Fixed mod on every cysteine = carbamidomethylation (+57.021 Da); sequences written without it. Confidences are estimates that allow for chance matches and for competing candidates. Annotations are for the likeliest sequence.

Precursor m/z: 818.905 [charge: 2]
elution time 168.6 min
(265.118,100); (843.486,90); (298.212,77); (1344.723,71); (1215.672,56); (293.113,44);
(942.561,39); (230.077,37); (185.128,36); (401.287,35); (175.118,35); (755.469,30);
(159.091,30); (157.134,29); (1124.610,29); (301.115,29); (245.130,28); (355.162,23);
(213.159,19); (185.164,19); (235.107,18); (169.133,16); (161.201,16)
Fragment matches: y1 (175.118) | y3 (401.287) | y7 (843.486) | y8 (942.561) | y11 (1215.672) | y12 (1344.723) | b2 (293.113) | a2 (265.118)
Assignment: YEESDAVEVVDLLR 90%
Modified residues: none
Chemical formula: C71H113N17O27
Share of listed intensity explained: 52%
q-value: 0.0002
Protein's organism: Pseudomonas aeruginosa

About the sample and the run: The sample material stems from Pseudomonas aeruginosa PAO1. Conditions of this sample: material: cells; medium: M9 minimal medium; time: 16 h (mid-log phase). Digestion of the proteins employed trypsin. Instrument: Q Exactive.